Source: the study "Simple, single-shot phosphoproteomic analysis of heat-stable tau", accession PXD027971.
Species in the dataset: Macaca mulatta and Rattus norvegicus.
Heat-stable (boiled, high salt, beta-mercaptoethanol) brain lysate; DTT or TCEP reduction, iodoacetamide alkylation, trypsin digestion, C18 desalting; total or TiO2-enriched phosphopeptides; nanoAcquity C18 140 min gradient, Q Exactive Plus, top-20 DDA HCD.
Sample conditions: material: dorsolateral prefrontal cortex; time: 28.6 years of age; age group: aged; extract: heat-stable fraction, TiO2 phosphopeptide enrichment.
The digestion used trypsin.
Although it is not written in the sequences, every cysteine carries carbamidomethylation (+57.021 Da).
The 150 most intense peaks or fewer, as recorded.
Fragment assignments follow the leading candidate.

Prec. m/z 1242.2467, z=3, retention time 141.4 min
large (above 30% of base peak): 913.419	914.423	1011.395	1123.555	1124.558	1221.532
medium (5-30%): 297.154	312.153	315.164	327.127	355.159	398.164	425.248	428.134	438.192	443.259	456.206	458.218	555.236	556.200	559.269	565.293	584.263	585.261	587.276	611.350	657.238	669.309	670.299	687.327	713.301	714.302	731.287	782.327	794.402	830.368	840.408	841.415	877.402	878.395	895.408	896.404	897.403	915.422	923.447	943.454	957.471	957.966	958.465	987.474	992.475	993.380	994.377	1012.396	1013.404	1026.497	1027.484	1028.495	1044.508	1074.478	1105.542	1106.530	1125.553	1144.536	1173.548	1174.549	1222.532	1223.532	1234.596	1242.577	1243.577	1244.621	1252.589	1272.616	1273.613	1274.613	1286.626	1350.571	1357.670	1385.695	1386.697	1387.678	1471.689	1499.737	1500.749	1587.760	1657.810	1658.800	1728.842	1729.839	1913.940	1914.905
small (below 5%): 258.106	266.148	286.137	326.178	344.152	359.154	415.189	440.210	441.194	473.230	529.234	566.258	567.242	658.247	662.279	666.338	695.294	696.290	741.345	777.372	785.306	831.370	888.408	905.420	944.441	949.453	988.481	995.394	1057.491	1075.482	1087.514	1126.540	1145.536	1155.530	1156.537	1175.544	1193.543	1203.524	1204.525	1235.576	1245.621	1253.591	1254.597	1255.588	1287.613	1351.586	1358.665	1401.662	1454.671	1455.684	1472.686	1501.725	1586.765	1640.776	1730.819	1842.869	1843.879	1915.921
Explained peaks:
  428.134 y3 +ES(ph)L
  556.200 y4 +Q
  657.238 y5 +T
  785.306 y6 +Q
  1011.395 y8 +PE
  1221.532 y10 +PL
  1350.571 y11 +E
  315.164 b4
  443.259 b5 +K
  611.350 b7 +PA
  840.408 b10 +GGD
  987.474 b11 +F
  1044.508 b12 +G
  1173.548 b13 +E
  587.276 b13++
  1272.616 b14 +V
  1385.695 b15 +L
  1499.737 b16 +N
  1586.765 b17 +S
  1657.810 b18 +A
  1728.842 b19 +A
  1842.869 b20 +N
  1913.940 b21 +A
  957.471 b21++
  1252.589 b27++
  1357.670 b29++ +PL
  458.218 y4-H3PO4
  559.269 y5-H3PO4
  687.327 y6-H3PO4
  913.419 y8-H3PO4
  993.380 y8-H2O
  1123.555 y10-H3PO4
  1203.524 y10-H2O
  1454.671 y13-H3PO4
  297.154 b4-H2O
  425.248 b5-H2O
  326.178 b8-NH3++
  1026.497 b12-H2O
  1027.484 b12-NH3
  1155.530 b13-H2O
  1254.597 b14-H2O
  1640.776 b18-NH3
  992.475 b22-NH3++
  1244.621 a14
  258.106 internal-EQ
  286.137 internal-GEV
  344.152 internal-NSAA
  355.159 internal-PEQ
  359.154 internal-EQT
  398.164 internal-PAGGD
  456.206 internal-PEQT
  565.293 internal-PLPEQ
  584.263 internal-PEQTQ
  666.338 internal-PLPEQT
  713.301 internal-PEQTQE
  585.261 internal-PEQTQ isotope
  658.247 y5 isotope
  714.302 internal-PEQTQE isotope
  841.415 b10 isotope
  914.423 y8-H3PO4 isotope
  915.422 y8-H3PO4 2nd isotope
  957.966 b21++ isotope
  958.465 b21++ 2nd isotope
  988.481 b11 isotope
  994.377 y8-H2O isotope
  1012.396 y8 isotope
  1013.404 y8 2nd isotope
  1028.495 b12-NH3 isotope
  1124.558 y10-H3PO4 isotope
  1125.553 y10-H3PO4 2nd isotope
  1156.537 b13-H2O isotope
  1174.549 b13 isotope
  1175.544 b13 2nd isotope
  1204.525 y10-H2O isotope
  1222.532 y10 isotope
  1223.532 y10 2nd isotope
  1245.621 a14 isotope
  1273.613 b14 isotope
  1274.613 b14 2nd isotope
  1351.586 y11 isotope
  1386.697 b15 isotope
  1455.684 y13-H3PO4 isotope
  1500.749 b16 isotope
  1587.760 b17 isotope
  1658.800 b18 isotope
  1729.839 b19 isotope
  1843.879 b20 isotope
Proposed sequence: VGGTKPAGGDFGEVLNSAANASATTTEPLPEQTQES(ph)L (prob. 95%)
PTMs: phosphorylation on S36
Chemical formula: C154H247N42O63P
Theoretical neutral mass: 3723.7153 Da
Error: +0.8 ppm
Share of listed intensity explained: 73%
Backbone bonds with an ion: 22 of 36
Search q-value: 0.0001
Neutral mass: 3723.718 Da